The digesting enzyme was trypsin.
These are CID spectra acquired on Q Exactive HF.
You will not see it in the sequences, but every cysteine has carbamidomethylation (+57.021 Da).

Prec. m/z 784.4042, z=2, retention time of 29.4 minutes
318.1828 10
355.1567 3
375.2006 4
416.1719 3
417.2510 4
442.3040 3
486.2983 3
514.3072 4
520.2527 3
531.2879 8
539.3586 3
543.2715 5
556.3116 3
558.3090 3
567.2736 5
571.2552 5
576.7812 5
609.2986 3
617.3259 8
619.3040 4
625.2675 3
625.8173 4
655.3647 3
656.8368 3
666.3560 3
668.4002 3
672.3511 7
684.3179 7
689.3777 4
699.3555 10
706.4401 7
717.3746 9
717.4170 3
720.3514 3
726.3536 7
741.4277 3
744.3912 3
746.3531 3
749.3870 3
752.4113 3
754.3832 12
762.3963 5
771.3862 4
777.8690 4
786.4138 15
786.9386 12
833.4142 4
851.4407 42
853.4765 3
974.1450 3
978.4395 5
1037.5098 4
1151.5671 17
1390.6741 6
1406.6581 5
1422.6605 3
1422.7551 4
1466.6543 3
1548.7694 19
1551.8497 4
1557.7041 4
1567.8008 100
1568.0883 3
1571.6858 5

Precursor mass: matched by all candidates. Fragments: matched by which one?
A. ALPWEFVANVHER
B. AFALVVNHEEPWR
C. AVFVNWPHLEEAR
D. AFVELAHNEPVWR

Option C. Matched b and y ions: 0 for A, 0 for B, 12 for C and 2 for D.

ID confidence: confident, 99%
Interpreted peaks:
375.2006  y3
617.3259  y5
754.3832  y6
851.4407  y7
1037.5098  y8
1151.5671  y9
625.8173  y10^2
699.3555  y11^2
318.1828  b3
417.2510  b4
531.2879  b5
717.3746  b6
567.2736  y9-18^2
689.3777  a6
1567.8008  p